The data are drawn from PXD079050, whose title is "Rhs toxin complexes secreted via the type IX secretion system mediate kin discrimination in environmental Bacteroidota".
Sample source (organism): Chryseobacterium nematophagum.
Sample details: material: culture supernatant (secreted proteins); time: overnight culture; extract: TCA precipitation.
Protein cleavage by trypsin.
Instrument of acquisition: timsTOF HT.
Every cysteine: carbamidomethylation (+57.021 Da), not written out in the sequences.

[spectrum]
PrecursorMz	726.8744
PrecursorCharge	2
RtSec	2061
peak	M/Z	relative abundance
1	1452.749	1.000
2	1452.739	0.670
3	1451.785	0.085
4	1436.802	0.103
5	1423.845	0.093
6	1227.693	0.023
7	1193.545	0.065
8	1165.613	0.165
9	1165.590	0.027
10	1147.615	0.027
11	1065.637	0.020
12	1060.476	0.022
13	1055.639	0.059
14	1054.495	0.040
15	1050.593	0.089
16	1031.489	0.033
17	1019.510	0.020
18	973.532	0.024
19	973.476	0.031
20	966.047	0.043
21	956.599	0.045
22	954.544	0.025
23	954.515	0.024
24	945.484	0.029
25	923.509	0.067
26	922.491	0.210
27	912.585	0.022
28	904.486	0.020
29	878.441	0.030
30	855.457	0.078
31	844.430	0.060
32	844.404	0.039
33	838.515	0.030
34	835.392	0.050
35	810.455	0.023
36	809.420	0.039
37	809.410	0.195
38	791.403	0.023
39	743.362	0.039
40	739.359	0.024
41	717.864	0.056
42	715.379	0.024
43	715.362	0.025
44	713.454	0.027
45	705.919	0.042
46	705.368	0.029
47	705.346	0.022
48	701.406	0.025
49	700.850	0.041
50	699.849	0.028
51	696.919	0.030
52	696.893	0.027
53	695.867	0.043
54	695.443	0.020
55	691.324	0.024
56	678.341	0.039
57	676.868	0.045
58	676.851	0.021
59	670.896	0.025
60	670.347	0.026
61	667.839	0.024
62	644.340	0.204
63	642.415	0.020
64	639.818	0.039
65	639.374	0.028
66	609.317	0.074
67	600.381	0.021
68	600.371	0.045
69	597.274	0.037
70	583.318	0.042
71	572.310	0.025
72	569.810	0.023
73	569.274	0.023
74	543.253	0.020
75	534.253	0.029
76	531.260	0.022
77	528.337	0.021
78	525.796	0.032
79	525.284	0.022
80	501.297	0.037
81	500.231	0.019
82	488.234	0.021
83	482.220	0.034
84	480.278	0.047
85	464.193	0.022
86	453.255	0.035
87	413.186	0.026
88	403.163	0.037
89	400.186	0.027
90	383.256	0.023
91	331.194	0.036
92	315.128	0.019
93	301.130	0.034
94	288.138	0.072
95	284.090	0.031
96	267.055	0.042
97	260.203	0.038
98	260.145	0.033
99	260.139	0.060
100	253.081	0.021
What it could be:
- TWN(+0.98)KLAEEGYIK [0.99]
Formula: C67H101N15O21
Theoretical neutral mass: 1451.7296 Da
Precursor error: +3.2 ppm
Intensity explained: 39%
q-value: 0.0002
Order not shown by the fragments: T1-W2, G9-Y10, I11-K12
Ion assignments:
m/z 260.139: a2
m/z 288.138: b2
m/z 403.163: b3
m/z 480.278: y4
m/z 525.796: y9++
m/z 531.260: b4
m/z 583.318: y10++
m/z 597.274: b10++
m/z 609.317: y5
m/z 644.340: b5
m/z 667.839: y11-NH3++
m/z 715.379: b6
m/z 717.864: prec-H2O++
m/z 791.403: y7-H2O
m/z 809.410: y7
m/z 844.430: b7
m/z 904.486: y8-H2O
m/z 922.491: y8
m/z 973.476: b8
m/z 1050.593: y9
m/z 1147.615: y10-H2O
m/z 1165.613: y10
m/z 1193.545: b10
m/z 1452.739: prec